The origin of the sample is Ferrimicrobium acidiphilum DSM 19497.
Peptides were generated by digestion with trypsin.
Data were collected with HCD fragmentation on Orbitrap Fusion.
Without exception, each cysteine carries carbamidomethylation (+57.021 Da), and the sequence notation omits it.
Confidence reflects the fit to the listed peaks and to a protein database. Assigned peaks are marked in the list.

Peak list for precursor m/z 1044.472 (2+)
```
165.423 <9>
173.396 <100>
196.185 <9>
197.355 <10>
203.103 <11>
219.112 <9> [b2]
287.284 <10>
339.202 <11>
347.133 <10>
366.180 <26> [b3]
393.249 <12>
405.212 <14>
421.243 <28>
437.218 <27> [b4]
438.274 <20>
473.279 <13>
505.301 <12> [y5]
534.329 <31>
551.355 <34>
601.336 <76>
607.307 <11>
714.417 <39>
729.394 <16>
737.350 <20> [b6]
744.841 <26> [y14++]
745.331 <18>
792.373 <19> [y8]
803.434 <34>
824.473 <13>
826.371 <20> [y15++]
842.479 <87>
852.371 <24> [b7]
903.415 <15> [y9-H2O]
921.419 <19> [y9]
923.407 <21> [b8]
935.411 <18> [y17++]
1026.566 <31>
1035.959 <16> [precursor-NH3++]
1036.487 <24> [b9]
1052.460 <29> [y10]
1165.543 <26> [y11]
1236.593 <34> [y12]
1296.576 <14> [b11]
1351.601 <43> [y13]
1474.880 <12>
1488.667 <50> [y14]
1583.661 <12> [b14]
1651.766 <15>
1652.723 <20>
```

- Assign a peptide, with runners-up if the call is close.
    AFFAYHDALMEGDDSGLTK, 0.99

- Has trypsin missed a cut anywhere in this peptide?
  Zero.

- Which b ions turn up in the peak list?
  b2, b3, b4, b6, b7, b8, b9, b11 and b14.

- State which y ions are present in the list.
  y5, y8, y9, y10, y11, y12, y13, y14, y15 and y17.